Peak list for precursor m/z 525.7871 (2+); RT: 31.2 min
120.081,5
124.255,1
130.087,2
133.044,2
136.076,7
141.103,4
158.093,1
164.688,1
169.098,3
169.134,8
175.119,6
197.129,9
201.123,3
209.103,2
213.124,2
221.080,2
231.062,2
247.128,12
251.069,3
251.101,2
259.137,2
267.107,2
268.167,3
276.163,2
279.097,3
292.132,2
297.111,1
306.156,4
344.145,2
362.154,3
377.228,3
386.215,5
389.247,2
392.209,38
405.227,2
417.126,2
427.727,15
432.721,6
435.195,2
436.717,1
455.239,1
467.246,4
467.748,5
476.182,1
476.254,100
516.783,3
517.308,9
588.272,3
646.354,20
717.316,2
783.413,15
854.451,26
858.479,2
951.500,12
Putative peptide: VPAHEQITR - 0.99
Mods: none | Calculated mass: 1049.5618 Da | Matched intensity: 79% | Backbone bonds with an ion: 8 of 8 | Source protein: Formate dehydrogenase (AO090701000046, Q2U9F8) | Residues: 135-143 | Taxon: Aspergillus oryzae | Measured neutral mass: 1049.560 Da | Stretches of unproven order: none
Peaks accounted for:
141.103	internal-PA-CO
158.093	y1-NH3
169.098	internal-PA
169.134	a2
175.119	y1
197.129	b2
209.103	internal-AH
259.137	y2-NH3
267.107	internal-HE
268.167	b3
276.163	y2
306.156	internal-PAH
377.228	a4
389.247	y3
392.209	y6++
405.227	b4
427.727	y7++
467.246	y8-H2O++
467.748	y8-NH3++
476.254	y8++
516.783	parent-H2O++
517.308	y4
646.354	y5
783.413	y6
854.451	y7
951.500	y8

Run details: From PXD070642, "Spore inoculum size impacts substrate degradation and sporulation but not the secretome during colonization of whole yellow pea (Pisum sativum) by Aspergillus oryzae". The study's record names Lathyrus oleraceus and Aspergillus oryzae RIB40. Sample details: material: aqueous extract of colonized pea; time: 7 days; medium: whole yellow pea (solid-state fermentation). Enzyme: trypsin. The peptides were measured on Orbitrap Exploris 480.